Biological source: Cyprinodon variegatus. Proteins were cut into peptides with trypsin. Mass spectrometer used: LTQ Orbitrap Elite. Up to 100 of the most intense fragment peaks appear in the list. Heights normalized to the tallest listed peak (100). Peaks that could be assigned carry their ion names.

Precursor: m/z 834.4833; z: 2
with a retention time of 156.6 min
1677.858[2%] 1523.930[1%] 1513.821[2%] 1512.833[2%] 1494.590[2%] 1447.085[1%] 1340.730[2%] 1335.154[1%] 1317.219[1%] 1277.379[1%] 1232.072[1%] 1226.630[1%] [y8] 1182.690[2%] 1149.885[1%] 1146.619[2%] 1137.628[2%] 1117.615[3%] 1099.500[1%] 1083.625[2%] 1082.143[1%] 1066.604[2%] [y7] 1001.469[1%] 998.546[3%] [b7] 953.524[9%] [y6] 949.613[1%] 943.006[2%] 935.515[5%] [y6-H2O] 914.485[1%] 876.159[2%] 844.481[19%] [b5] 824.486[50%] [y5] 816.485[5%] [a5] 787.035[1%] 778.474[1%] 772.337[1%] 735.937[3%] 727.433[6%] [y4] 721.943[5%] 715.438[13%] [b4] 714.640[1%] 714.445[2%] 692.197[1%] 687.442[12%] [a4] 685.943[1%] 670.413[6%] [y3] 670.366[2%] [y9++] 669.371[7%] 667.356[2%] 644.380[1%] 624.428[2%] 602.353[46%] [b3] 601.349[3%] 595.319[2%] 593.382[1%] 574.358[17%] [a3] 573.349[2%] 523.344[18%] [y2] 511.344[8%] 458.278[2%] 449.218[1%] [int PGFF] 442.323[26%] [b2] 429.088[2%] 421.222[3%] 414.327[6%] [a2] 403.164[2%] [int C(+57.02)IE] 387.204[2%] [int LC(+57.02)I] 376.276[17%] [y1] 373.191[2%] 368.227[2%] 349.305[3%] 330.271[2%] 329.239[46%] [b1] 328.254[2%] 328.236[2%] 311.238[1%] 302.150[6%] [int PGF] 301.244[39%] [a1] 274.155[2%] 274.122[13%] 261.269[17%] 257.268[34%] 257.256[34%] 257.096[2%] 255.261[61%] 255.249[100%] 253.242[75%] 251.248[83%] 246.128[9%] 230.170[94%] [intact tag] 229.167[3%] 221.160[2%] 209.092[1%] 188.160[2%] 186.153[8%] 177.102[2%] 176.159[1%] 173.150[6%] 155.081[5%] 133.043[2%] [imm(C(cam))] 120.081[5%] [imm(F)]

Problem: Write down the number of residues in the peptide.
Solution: 10 residues in total.

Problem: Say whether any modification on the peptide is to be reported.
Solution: Yes (a TMT 6/10/11-plex tag on the N-terminus, carbamidomethylation on C3 and a TMT 6/10/11-plex tag on K10).

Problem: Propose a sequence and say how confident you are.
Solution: (+229.16)-VLC(+57.02)IEPGFFK(+229.16), probability 0.99

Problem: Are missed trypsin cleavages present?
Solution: The peptide contains none.

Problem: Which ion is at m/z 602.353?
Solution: The peak at m/z 602.353 is assigned to b3, which represents the first 3 residues (VLC), charge 1+.